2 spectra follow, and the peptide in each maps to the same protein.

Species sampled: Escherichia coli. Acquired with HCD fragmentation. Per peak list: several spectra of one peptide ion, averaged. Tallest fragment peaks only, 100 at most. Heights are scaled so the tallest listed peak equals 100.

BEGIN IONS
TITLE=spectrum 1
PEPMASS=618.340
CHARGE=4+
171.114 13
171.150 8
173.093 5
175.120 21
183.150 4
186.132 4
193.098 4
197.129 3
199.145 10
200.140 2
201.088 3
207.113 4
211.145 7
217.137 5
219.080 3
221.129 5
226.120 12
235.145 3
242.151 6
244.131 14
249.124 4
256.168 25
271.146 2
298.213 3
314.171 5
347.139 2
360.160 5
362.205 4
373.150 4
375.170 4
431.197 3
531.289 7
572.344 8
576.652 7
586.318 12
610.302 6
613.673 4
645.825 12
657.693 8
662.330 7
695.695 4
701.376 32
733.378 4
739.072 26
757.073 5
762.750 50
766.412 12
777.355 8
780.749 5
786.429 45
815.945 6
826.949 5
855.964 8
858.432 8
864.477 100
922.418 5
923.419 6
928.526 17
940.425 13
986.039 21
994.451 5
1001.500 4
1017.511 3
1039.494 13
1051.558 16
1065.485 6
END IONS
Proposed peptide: IAALMDKPVKLASHREFTTWR (prob. 99%)
Fragment ions: y_1 175.120, y_9²⁺ 610.302, y_10²⁺ 645.825, y_12²⁺ 766.412, y_13²⁺ 815.945, y_14²⁺ 864.477, y_14³⁺ 576.652, y_15²⁺ 928.526, y_16²⁺ 986.039, y_16³⁺ 657.693, y_17²⁺ 1051.558, y_17³⁺ 701.376, y_18³⁺ 739.072, y_19³⁺ 762.750, y_20³⁺ 786.429, b_3 256.168, y_14-NH3²⁺ 855.964, int PV 197.129, int FT-CO 221.129, int DK 244.131, int FT 249.124, int LMD 360.160, int MDK 375.170, int ALMD 431.197

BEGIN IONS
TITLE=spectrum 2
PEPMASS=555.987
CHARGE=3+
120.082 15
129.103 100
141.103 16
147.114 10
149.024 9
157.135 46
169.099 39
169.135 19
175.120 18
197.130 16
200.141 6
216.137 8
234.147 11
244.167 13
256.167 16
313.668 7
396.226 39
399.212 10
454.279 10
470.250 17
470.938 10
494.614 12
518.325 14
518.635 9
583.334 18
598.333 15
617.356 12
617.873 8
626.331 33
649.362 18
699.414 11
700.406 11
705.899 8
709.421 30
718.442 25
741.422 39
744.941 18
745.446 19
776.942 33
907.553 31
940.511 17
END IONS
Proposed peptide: IAALM(ox)DKPVKLASHR (prob. 99%)
Fragment ions: y_1 175.120, y_3 399.212, y_4 470.250, y_5 583.334, y_8 907.553, y_8²⁺ 454.279, y_9²⁺ 518.325, y_11²⁺ 649.362, y_12²⁺ 705.899, y_12³⁺ 470.938, y_13²⁺ 741.422, y_13³⁺ 494.614, y_14²⁺ 776.942, b_3 256.167, y_11-CH4SO²⁺ 617.356, y_13-CH4SO²⁺ 709.421, y_14-CH4SO²⁺ 744.941, a_2 157.135, y_14-CH4SO²⁺ iso1 745.446

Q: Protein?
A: Uridine phosphorylase (udp, P12758).

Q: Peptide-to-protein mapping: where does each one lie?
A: IAALMDKPVKLASHR (34-48), IAALMDKPVKLASHREFTTWR (34-54).

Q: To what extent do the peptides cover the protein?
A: 21 of its 253 residues (8%).